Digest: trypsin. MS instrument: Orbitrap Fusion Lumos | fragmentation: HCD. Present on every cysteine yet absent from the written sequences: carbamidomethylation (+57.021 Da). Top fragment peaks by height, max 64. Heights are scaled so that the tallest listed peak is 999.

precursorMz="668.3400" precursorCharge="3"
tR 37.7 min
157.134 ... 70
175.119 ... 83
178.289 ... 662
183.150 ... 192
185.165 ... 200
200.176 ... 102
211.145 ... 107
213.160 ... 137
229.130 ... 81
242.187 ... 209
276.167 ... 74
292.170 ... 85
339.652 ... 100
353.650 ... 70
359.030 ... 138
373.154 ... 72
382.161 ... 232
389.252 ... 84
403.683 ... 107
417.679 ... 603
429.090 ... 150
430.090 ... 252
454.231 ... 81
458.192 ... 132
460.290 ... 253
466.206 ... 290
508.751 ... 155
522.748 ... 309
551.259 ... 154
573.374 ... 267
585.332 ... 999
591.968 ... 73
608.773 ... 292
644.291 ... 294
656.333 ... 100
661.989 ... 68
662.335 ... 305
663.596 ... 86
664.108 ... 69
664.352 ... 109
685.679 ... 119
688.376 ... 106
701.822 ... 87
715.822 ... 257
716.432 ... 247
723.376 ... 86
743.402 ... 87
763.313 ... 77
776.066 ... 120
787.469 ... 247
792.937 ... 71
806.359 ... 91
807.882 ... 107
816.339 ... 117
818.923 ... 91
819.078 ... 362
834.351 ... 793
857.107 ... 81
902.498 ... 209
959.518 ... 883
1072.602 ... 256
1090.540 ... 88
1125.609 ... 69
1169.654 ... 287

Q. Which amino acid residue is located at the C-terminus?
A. Arginine, symbol R.

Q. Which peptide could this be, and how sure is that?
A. AGTHDSHGAPLGDAE(+14.02)IALTR [high, 90%]

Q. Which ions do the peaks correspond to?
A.
  175.119 y1
  276.167 y2
  389.252 y3
  460.290 y4
  573.374 y5
  716.432 y6
  787.469 y7
  902.498 y8
  959.518 y9
  1072.602 y10
  1169.654 y11
  585.332 y11++
  818.923 y16++
  591.968 y17+++
  353.650 b7++
  763.313 b8
  382.161 b8++
  834.351 b9
  417.679 b9++
  466.206 b10++
  522.748 b11++
  551.259 b12++
  608.773 b13++
  644.291 b14++
  715.822 b15++
  807.882 b17++
  373.154 b8-H2O++
  816.339 b9-H2O
  806.359 a9
  662.335 p-H2O+++
  183.150 internal PL-CO
  211.145 internal PL
  454.231 internal PLGDA